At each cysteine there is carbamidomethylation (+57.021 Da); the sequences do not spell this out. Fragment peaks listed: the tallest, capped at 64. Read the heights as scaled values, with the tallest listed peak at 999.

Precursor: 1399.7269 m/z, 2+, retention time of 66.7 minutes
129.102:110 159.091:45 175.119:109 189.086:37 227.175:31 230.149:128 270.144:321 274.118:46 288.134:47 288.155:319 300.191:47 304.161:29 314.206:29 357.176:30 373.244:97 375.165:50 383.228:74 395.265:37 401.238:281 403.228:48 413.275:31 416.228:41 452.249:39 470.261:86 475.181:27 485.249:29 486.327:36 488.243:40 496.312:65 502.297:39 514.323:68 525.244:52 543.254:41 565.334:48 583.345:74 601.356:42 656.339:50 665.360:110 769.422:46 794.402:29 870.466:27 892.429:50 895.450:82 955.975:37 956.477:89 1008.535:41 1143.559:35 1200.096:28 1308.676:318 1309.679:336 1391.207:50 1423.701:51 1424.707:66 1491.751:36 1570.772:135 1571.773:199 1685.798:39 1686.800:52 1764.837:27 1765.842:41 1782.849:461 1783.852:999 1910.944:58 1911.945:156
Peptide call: TSVILSWTKPDFDGGSVITEYVVER
Confidence in the match: 0.99
Elemental formula: C127H196N30O41; Monoisotopic mass: 2797.4174 Da; Matched intensity: 69%; Backbone bonds with an ion: 19 of 24; Organism: Homo sapiens
Annotation:
175.12,y1
304.16,y2
403.23,y3
502.30,y4
665.36,y5
794.40,y6
895.45,y7
1008.54,y8
1308.68,y12
1423.70,y13
1570.77,y14
1685.80,y15
1782.85,y16
1910.94,y17
955.98,y17 2+
189.09,b2
288.16,b3
401.24,b4
514.32,b5
601.36,b6
1764.84,y16-H2O
270.14,b3-H2O
383.23,b4-H2O
496.31,b5-H2O
583.35,b6-H2O
769.42,b7-H2O
870.47,b8-H2O
373.24,a4
486.33,a5
1391.21,prec-NH3 2+
227.18,IL internal
230.15,TK internal
274.12,SW internal
288.13,WT internal
300.19,SVI internal
314.21,ILS internal
375.17,SWT internal
413.28,SVIL internal
416.23,WTK internal
475.18,PDFD internal
159.09,imm. W
1309.68,y12 isotope
1424.71,y13 isotope
1571.77,y14 isotope
1686.80,y15 isotope
1765.84,y16-H2O isotope

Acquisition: The sample was sourced from Homo sapiens. Enzymatic digestion was performed using trypsin. Note that fragmentation was by HCD.